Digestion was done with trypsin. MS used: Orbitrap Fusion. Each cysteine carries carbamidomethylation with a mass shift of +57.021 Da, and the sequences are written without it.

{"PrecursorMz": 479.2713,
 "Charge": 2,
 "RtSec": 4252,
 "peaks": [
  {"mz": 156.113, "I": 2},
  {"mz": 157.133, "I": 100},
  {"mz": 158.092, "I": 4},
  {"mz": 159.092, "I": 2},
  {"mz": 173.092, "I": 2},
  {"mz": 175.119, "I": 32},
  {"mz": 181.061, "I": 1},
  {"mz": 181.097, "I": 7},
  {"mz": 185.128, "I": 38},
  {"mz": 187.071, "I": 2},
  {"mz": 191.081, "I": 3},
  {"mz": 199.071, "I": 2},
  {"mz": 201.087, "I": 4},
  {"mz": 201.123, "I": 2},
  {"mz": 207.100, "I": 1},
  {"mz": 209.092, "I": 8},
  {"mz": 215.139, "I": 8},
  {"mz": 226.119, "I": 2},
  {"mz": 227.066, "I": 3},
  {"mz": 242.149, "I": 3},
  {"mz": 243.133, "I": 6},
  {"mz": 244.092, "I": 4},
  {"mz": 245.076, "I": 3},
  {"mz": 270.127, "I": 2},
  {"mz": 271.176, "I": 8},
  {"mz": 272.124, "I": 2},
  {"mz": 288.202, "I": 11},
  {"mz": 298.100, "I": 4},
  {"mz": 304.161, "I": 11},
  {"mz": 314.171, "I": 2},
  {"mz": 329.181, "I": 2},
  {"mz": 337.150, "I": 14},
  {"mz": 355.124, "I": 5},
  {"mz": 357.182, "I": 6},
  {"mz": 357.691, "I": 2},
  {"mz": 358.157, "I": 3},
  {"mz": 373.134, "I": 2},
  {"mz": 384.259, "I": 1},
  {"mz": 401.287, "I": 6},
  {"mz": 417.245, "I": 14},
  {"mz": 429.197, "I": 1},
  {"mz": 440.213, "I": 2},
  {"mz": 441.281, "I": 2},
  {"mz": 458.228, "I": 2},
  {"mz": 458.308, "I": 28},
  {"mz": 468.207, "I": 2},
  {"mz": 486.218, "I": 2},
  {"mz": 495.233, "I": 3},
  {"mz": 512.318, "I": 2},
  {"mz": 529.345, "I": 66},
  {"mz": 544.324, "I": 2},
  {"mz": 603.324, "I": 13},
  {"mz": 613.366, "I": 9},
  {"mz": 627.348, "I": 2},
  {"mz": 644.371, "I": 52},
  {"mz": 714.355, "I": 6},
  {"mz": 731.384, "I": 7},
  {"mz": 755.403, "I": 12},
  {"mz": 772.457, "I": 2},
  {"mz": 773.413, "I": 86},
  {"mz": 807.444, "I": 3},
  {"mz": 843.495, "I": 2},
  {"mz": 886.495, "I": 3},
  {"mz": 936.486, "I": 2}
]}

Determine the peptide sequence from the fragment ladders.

The precursor ion at m/z 479.2713 carries charge 2+, so its neutral mass is 956.528 Da.

For the y series, read from the C-terminus and start from water plus a proton (19.018):
y1 175.119: +156.101 = R
y2 288.202: +113.083 = L/I
y3 401.287: +113.085 = L/I
y4 458.308: +57.021 = G
y5 529.345: +71.037 = A
y6 644.371: +115.026 = D
y7 773.413: +129.042 = E
y8 886.495: +113.082 = L/I
End of the y ladder to MH+: 71.04 = A

The b-ion series, read from the N-terminus, with a start of 1.007 (one proton):
b2 185.128: +184.121 = a gap that fits A + L/I (order open)
b3 314.171: +129.043 = E
b4 429.197: +115.026 = D

The peptide that matches is ALEDAGLIR, with a calculated mass of 956.529 Da. Caveat: nothing in these steps tells L from I.

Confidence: 99%
Fragment annotation:
ion	m/z
y1+	175.12
y2+	288.20
y3+	401.29
y4+	458.31
y5+	529.35
y6+	644.37
y7+	773.41
y8+	886.50
b2+	185.13
b3+	314.17
b4+	429.20
y1-NH3+	158.09
y2-NH3+	271.18
y3-NH3+	384.26
y4-NH3+	441.28
y5-NH3+	512.32
y6-NH3+	627.35
y7-H2O+	755.40
a2+	157.13
internal DA	187.07
internal LE-CO	215.14
internal ED-H2O	227.07
internal AGL	242.15
internal LE	243.13
internal DAG	244.09
internal ED	245.08
internal LED	358.16
internal EDAG	373.13